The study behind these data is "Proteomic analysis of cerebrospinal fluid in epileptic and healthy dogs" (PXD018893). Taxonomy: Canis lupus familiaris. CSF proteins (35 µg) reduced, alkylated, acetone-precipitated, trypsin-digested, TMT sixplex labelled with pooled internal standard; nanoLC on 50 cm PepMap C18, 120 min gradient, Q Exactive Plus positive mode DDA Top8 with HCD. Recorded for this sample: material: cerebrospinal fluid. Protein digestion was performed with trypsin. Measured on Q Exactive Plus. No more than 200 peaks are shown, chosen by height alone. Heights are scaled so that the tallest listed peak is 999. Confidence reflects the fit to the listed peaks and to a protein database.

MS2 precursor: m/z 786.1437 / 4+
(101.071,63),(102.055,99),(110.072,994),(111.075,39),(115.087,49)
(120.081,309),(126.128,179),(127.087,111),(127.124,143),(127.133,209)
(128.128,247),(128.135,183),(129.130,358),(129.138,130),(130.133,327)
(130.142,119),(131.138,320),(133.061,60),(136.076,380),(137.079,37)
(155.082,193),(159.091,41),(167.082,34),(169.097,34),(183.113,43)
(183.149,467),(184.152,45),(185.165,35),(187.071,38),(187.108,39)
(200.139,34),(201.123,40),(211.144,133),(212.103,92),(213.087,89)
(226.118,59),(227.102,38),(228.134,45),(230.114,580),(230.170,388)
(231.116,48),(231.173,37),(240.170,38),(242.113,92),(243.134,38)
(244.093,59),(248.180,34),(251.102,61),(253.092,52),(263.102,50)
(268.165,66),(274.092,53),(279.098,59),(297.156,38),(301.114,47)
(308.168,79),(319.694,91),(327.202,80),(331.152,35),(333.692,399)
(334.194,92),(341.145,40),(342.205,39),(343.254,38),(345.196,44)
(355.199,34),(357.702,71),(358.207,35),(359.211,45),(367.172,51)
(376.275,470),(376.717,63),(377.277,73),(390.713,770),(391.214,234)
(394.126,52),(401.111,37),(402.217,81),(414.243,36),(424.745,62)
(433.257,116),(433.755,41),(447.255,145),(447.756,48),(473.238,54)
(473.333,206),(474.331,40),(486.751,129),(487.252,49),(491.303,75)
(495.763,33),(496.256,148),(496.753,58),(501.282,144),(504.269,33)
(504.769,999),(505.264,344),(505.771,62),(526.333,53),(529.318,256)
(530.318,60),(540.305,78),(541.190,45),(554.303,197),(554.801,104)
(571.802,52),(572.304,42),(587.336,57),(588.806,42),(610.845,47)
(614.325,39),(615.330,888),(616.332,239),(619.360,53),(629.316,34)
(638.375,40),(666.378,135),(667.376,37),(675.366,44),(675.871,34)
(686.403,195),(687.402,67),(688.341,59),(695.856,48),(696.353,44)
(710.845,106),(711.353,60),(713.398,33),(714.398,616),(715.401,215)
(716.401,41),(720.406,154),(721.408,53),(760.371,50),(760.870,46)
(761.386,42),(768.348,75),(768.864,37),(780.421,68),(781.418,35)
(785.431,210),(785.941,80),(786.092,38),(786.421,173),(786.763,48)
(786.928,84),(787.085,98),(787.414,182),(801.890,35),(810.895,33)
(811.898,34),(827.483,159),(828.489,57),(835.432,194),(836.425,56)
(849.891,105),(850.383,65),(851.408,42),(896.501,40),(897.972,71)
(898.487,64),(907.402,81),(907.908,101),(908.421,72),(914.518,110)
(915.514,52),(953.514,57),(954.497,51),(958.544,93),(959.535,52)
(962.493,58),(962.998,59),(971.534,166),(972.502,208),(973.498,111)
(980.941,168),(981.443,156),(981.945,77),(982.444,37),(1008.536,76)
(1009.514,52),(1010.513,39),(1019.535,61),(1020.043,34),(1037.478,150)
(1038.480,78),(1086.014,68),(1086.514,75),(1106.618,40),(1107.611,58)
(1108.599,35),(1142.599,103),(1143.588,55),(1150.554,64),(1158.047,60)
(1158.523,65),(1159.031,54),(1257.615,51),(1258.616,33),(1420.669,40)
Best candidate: [+229.1629]-N[+0.9840]GVNVISGPIFDYDYDGLHDTQDK[+229.1629]
Probability: 0.99
Other contenders: n/a
PTMs: a TMT 6/10/11-plex tag on the N-terminus, deamidation on N1 and a TMT 6/10/11-plex tag on K24
Formula: C134[13C]8H211N31[15N]2O47
Theoretical neutral mass: 3140.5344 Da
Intensity explained: 58%
Bond coverage: 21 of 23
Organism: Canis lupus
Precursor neutral mass: 3140.546 Da
Assignments: y1 (376.275) | y2 (491.303) | y3 (619.360) | y4 (720.406) | y5 (835.432) | y6 (972.502) | y6++ (486.751) | y8 (1142.599) | y8++ (571.802) | y9 (1257.615) | y9++ (629.316) | y10++ (710.845) | y12++ (849.891) | y13++ (907.402) | y14++ (980.941) | y15++ (1037.478) | y16++ (1086.014) | y18++ (1158.047) | b1 (345.196) | b2 (402.217) | b3 (501.282) | b4 (615.330) | b5 (714.398) | b6 (827.483) | b7 (914.518) | b8 (971.534) | b7-H2O (896.501) | b8-H2O (953.514) | b8-NH3 (954.497) | a4 (587.336) | a5 (686.403) | internal-GP-CO (127.087) | internal-GP (155.082) | internal-IS-H2O (183.113) | internal-PI-CO (183.149) | internal-IS (201.123) | internal-PI (211.144) | internal-TQ-H2O (212.103) | internal-TQ (230.114) | internal-SGP (242.113) | internal-QD (244.093) | internal-DY-CO (251.102) | internal-HD (253.092) | internal-FD (263.102) | internal-GPI (268.165) | internal-DY (279.098) | internal-NVI (327.202) | internal-ISGP (355.199) | internal-DYD (394.126) | internal-PIFD (473.238) | internal-FDYD (541.190) | immonium Q (101.071) | immonium H (110.072) | immonium F (120.081) | immonium Y (136.076) | intact tag (230.170) | tag reporter (126.128) | tag reporter (127.124) | tag reporter (127.133) | tag reporter (128.128) | tag reporter (128.135) | tag reporter (129.130) | tag reporter (129.138) | tag reporter (130.133) | tag reporter (130.142) | tag reporter (131.138) | immonium H iso1 (111.075) | immonium Y iso1 (137.079) | internal-PI-CO iso1 (184.152) | internal-TQ iso1 (231.116) | intact tag iso1 (231.173) | y1 iso1 (377.277) | y6++ iso1 (487.252) | y8++ iso1 (572.304) | b4 iso1 (616.332) | a5 iso1 (687.402) | y10++ iso1 (711.353) | b5 iso1 (715.401) | b5 iso2 (716.401) | y4 iso1 (721.408) | b6 iso1 (828.489) | y13++ iso1 (907.908) | b7 iso1 (915.514) | y6 iso1 (973.498) | y14++ iso1 (981.443) | y14++ iso2 (981.945) | y14++ iso3 (982.444) | y16++ iso1 (1086.514) | y9 iso1 (1258.616)